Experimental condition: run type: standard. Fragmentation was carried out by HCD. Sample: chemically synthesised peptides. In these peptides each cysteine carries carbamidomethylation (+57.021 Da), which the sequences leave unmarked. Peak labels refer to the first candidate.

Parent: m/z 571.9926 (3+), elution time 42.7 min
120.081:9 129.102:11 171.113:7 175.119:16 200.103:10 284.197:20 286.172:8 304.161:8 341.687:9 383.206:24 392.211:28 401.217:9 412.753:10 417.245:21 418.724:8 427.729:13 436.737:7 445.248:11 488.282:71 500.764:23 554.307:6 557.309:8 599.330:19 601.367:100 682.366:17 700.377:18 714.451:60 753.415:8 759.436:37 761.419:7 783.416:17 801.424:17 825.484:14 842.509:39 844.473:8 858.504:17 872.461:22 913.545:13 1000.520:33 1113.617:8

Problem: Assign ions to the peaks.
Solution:
y1: 175.119
y2: 304.161
y3: 417.245
y4: 488.282
y5: 601.367
y6: 714.451
y7: 842.509
y8: 913.545
b5: 599.330
b6: 700.377
b7: 801.424
b7^2+: 401.217
b8: 872.461
b8^2+: 436.737
b9: 1000.520
b9^2+: 500.764
b10^2+: 557.309
y7-17: 825.484
y7-18^2+: 412.753
b6-18: 682.366
b6-18^2+: 341.687
b7-18: 783.416
b7-18^2+: 392.211
b8-18^2+: 427.729
b14-18^2+: 761.419
a8: 844.473
int AQ: 200.103
immonium F: 120.081

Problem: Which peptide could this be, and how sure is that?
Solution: PRTPFTTAQLLALER [99%]

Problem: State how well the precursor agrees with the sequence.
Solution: Since the calculated m/z is 571.9931, the error works out to -0.8 ppm.